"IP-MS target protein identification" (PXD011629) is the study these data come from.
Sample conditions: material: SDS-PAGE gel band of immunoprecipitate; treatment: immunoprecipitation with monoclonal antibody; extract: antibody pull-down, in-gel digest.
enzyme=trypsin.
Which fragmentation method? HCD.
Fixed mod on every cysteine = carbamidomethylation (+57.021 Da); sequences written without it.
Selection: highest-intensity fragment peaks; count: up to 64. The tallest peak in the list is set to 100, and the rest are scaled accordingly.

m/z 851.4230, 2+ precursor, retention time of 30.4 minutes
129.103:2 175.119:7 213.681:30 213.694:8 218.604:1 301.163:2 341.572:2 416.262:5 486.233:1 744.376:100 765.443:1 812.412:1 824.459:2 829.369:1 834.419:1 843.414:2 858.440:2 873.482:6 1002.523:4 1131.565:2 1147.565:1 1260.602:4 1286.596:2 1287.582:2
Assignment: VDAREEESIQEIQR - very strong
Modified residues: none
Elemental formula: C69H116N22O28
Calculated mass: 1700.8329 Da
Matched intensity: 69%
Bond coverage: 7 of 13
From protein: Zinc finger protein DPF3 (DPF3, Q92784)
Location: 131-144
Protein's organism: Homo sapiens
Residues the ladder does not order: V1-D2, A3-R4, S8-E11, I12-Q13
Assignments: 175.12 y1 | 416.26 y3 | 486.23 int. AREE | 744.38 y12^2+ | 829.37 b7 | 873.48 y7 | 1002.52 y8 | 1131.57 y9 | 1260.60 y10 | 1286.60 b11